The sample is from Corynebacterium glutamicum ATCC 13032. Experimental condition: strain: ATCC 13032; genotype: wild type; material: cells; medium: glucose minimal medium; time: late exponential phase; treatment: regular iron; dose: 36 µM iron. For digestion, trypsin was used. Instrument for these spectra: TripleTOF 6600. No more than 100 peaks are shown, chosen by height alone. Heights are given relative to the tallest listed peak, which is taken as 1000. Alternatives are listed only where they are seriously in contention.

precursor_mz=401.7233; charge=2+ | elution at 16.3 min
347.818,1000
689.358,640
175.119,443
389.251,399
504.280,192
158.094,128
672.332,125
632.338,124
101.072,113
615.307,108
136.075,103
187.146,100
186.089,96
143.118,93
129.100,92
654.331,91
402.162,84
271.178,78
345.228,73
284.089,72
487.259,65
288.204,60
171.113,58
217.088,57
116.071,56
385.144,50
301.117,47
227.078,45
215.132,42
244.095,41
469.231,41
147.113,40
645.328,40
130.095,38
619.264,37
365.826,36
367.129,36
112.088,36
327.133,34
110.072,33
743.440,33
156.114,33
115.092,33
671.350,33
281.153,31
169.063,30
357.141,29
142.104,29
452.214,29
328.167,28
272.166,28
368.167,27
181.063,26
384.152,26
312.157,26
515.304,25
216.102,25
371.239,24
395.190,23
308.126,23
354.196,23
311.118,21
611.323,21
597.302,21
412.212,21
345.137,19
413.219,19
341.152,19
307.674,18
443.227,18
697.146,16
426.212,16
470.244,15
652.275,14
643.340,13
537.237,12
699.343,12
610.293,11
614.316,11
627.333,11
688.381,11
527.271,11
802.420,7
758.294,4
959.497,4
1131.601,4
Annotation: 689.358 [y6], 175.119 [y1], 389.251 [y3], 504.280 [y4], 158.094 [y1-NH3], 672.332 [y6-NH3], 632.338 [y5], 101.072 [Q immonium], 615.307 [y5-NH3], 186.089 [int(GQ)], 143.118 [a2], 402.162 [int(GQDT)], 271.178 [a3], 288.204 [y2], 171.113 [b2], 244.095 [int(QD)], 112.088 [R-NH3 immonium], 671.350 [y6-H2O], 371.239 [y3-H2O]
Rank 1: LGQDTIR
Posterior probability: 99%
Next best: none
Modifications: none
Chemical formula: C33H59N11O12
Calculated monoisotopic mass: 801.4345 Da
Mass error: -3.0 ppm
From protein: Succinate dehydrogenase/fumarate reductase, flavoprotein subunits (Cgl0371, Q8NTD6)
Position in protein: 347-353
Measured neutral mass: 801.432 Da
Stretches of unproven order: none